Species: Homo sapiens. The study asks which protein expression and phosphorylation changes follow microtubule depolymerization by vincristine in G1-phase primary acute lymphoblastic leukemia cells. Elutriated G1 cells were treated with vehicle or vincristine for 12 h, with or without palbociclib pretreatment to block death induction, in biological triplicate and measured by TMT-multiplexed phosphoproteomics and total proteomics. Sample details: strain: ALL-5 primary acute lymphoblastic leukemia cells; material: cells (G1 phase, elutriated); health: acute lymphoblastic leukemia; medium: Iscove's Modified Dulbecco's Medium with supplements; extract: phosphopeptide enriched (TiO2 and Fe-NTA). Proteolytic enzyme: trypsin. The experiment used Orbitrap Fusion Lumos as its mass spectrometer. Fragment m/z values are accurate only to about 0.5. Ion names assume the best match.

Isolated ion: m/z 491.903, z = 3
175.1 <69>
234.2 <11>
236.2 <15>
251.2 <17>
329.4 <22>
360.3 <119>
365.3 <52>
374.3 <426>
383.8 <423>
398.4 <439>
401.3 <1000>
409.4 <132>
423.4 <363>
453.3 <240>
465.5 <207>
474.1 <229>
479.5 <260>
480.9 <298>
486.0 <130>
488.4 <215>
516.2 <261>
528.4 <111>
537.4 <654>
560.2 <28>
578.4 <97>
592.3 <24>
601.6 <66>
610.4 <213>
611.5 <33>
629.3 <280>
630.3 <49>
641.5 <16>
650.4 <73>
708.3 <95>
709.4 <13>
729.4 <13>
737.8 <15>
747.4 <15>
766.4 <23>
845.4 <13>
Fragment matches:
- y1 +R, 175.1
- y3 +PE, 401.3
- y4 +D, 516.2
- y5 +L, 629.3
- y6 +H, 766.4
- y6 2+, 383.8
- b1 +(tmt)-V, 329.4
- b4 +S(ph)PD, 708.3
- b5 +H, 845.4
- b5 2+, 423.4
- b6 2+ +L, 479.5
- b7 2+ +D, 537.4
- b9 2+ +PE, 650.4
- y8-H2O 2+, 480.9
- b2-H3PO4, 398.4
- b4-H3PO4, 610.4
- b5-H3PO4, 747.4
- b5-H3PO4 2+, 374.3
- b7-H3PO4 2+, 488.4
- b7-H2O 2+, 528.4
- b9-H3PO4 2+, 601.6
- p-H2O 3+, 486.0
- b4-H3PO4 13C, 611.5
- y5 13C, 630.3
- b4 13C, 709.4
Possible sequences:
- (tmt)-VS(ph)PDHLDPER: 99%
Chemical formula: C57[13C]4H98N16[15N]O23P | Monoisotopic mass: 1472.6864 Da | Protein match: Zinc finger FYVE domain-containing protein 26 (ZFYVE26, Q68DK2) | Residues: 296-305 | Taxon: Homo sapiens | Neutral mass: 1472.687 Da